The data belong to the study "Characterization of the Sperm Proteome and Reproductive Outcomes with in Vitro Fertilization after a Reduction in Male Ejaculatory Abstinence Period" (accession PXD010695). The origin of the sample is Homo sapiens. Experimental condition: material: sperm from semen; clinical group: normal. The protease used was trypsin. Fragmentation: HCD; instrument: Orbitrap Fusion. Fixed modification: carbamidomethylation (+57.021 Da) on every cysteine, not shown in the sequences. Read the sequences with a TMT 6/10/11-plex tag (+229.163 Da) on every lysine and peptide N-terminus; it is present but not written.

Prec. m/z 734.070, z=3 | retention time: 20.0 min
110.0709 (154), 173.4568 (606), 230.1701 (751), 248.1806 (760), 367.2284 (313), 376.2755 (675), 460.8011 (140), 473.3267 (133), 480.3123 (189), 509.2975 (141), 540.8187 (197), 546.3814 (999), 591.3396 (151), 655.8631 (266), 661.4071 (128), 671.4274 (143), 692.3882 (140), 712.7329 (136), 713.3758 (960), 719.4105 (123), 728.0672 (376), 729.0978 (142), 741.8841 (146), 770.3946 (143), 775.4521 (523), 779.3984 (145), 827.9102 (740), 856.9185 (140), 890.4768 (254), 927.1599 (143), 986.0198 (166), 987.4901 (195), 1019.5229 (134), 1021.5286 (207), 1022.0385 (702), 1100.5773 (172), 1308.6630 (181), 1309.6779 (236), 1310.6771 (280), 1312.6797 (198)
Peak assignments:
* 230.1701 = tag ion
* 376.2755 = y1
* 460.8011 = b4++
* 540.8187 = b5++
* 546.3814 = y3
* 591.3396 = b6++
* 655.8631 = b7++
* 661.4071 = y4
* 713.3758 = b8++
* 728.0672 = precursor-H2O+++
* 741.8841 = b9++
* 770.3946 = b10++
* 775.4521 = y6
* 827.9102 = b11++
* 890.4768 = y7
* 1019.5229 = y8
Top hit: YKGICTEDGGN[Deamidated]GIK
P(correct): 0.99
Modified residues: deamidation on N11 | Theoretical neutral mass: 2199.1814 Da | Share of listed intensity explained: 53% | Stretches of unproven order: Y1-I4, G12-I13